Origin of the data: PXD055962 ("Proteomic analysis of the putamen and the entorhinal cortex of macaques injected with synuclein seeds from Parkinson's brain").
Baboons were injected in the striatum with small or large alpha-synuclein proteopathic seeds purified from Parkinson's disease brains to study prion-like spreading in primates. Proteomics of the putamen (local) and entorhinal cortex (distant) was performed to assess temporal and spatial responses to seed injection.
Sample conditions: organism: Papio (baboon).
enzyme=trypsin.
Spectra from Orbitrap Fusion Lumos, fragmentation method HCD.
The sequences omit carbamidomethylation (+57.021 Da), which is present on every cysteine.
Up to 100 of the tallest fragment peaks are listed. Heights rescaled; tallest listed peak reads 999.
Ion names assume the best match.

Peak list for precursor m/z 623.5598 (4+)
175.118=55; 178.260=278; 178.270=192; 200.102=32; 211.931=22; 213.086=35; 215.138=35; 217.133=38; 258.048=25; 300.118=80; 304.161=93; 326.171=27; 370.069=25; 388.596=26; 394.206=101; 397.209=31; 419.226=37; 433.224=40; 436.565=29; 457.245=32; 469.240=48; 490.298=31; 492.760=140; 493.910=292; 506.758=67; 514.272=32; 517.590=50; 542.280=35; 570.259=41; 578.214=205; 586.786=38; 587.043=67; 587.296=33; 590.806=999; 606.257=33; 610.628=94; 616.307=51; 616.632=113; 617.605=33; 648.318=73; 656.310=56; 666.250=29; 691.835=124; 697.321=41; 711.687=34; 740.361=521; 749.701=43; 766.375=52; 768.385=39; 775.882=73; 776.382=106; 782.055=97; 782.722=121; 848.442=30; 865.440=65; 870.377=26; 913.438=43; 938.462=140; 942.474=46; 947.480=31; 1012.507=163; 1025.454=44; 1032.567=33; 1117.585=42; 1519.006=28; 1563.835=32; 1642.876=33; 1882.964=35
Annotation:
y1 +R	175.118
y2 +E	304.161
y10++	542.280
y11++ +P	590.806
y11+++	394.206
y12++ +D	648.318
y13++ +S	691.835
y14++ +P	740.361
y14+++	493.910
y15++ +A	775.882
y15+++	517.590
y18++ +PEV	938.462
y21+++ +DQK	749.701
y22+++ +P	782.055
b5	616.307
b9	1012.507
b9++	506.758
b12++ +PSD	656.310
a2	217.133
internal PD	213.086
internal PSD	300.118
internal PEV	326.171
internal PEVA	397.209
internal PDQK	469.240
y15++ isotope	776.382
Top candidate: FPDQKPEVAPSDPGTAAPPREER - near certain, 99%
Molecular formula: C108H167N31O37
Error: -1.5 ppm
Explained intensity: 58%
Backbone bonds with an ion: 11 of 22
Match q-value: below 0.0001
From protein: Rabphilin-3A (RPH3A, A0A096MUB6)
Protein positions: 310-332
Measured neutral mass: 2490.210 Da